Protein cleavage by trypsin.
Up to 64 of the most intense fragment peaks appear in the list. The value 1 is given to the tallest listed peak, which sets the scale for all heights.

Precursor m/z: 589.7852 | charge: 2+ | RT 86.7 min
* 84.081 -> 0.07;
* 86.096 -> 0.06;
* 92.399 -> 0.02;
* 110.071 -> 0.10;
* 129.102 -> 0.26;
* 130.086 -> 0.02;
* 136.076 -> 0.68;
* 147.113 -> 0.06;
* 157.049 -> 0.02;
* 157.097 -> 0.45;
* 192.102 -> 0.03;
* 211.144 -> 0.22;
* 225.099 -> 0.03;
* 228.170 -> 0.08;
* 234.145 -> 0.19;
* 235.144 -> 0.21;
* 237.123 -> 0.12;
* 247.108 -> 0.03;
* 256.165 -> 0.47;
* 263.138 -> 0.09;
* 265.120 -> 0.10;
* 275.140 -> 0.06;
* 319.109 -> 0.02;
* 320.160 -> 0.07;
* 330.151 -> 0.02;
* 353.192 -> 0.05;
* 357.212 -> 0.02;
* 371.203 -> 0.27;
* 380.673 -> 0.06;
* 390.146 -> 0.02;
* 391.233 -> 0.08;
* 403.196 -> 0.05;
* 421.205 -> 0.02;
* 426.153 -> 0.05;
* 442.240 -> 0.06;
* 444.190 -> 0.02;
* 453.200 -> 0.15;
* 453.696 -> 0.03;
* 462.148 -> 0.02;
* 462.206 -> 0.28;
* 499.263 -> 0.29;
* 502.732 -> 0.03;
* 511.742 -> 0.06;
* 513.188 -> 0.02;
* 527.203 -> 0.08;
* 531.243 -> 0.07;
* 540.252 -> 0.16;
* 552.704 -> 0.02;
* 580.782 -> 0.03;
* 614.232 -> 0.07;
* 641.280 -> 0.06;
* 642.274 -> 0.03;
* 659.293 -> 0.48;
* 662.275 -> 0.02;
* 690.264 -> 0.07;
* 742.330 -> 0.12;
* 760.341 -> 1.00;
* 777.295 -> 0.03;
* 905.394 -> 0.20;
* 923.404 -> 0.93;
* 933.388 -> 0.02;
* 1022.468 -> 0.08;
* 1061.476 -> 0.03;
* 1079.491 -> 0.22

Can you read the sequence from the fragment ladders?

The precursor at m/z 589.7852, charge 2+, has a neutral mass of 1177.556 Da.

y ladder from the C-terminus, baseline water + proton = 19.018:
y1 147.113: +128.095 = K
y2 234.145: +87.032 = S
y3 371.203: +137.058 = H
y4 442.240: +71.037 = A
y5 499.263: +57.023 = G
y6 659.293: +160.030 = C(+57.02)
y7 760.341: +101.048 = T
y8 923.404: +163.063 = Y
y9 1022.468: +99.064 = V
y10 1079.491: +57.023 = G
The last y ion falls 99.07 short of MH+, which corresponds to V

Here is the b series, read from the N-terminus and starting from a proton (1.007):
b(n) 157.097: +156.090 = tentatively R, or G + V, order unknown
b(n) 256.165: +99.068 = V

The matching peptide is VGVYTC(cam)GAHSK; 1177.555 Da is its calculated mass.

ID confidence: 99%
Annotated peaks: 147.113: y1 +K, 234.145: y2 +S, 371.203: y3 +H, 442.240: y4 +A, 499.263: y5 +G, 659.293: y6 +C(cam), 330.151: y6(2+), 760.341: y7 +T, 380.673: y7(2+), 923.404: y8 +Y, 462.206: y8(2+), 1022.468: y9 +V, 511.742: y9(2+), 1079.491: y10 +G, 540.252: y10(2+), 157.097: b2 +VG, 256.165: b3 +V, 130.086: y1-NH3, 353.192: y3-H2O, 641.280: y6-H2O, 742.330: y7-H2O, 905.394: y8-H2O, 453.200: y8-H2O(2+), 453.696: y8-NH3(2+), 502.732: y9-H2O(2+), 1061.476: y10-H2O, 531.243: y10-H2O(2+), 129.102: a2, 228.170: a3, 580.782: precursor-H2O(2+), 225.099: int. HS, 235.144: int. VY-CO, 237.123: int. YT-CO, 247.108: int. YT-H2O, 263.138: int. VY, 265.120: int. YT, 319.109: int. TC(cam)G, 320.160: int. GVY, 390.146: int. TC(cam)GA, 421.205: int. GVYT, 426.153: int. C(cam)GAH, 84.081: imm K-NH3, 110.071: imm H, 136.076: imm Y